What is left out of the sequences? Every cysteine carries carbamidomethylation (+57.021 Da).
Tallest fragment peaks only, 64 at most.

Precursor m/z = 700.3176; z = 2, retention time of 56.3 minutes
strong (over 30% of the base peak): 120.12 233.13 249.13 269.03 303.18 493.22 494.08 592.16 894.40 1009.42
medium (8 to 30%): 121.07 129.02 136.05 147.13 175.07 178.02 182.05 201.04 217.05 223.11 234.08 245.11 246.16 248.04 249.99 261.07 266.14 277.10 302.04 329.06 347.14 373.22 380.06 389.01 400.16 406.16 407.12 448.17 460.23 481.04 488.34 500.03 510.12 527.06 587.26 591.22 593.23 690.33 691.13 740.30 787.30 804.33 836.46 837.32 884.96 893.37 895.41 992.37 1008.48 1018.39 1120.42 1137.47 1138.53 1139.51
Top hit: AGHNFYNVDLSY
Match probability: 0.99
Mods: none | Formula: C64H86N16O20 | Monoisotopic mass: 1398.6204 Da | Intensity explained: 27% | Peptide ends: one end was not made by the enzyme | Order not shown by the fragments: A1-G2, V8-D9
Fragment annotation: 120.12: imm F | 129.02: b2 | 136.05: imm Y | 182.05: y1 | 248.04: b3-H2O | 266.14: b3 | 269.03: y2 | 380.06: b4 | 510.12: b5-NH3 | 527.06: b5 | 690.33: b6 | 787.30: b7-NH3 | 804.33: b7 | 1018.39: b9

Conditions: Digest: trypsin. Fragmentation used: HCD. Fragments were measured at unit resolution, so match them within 0.5 m/z.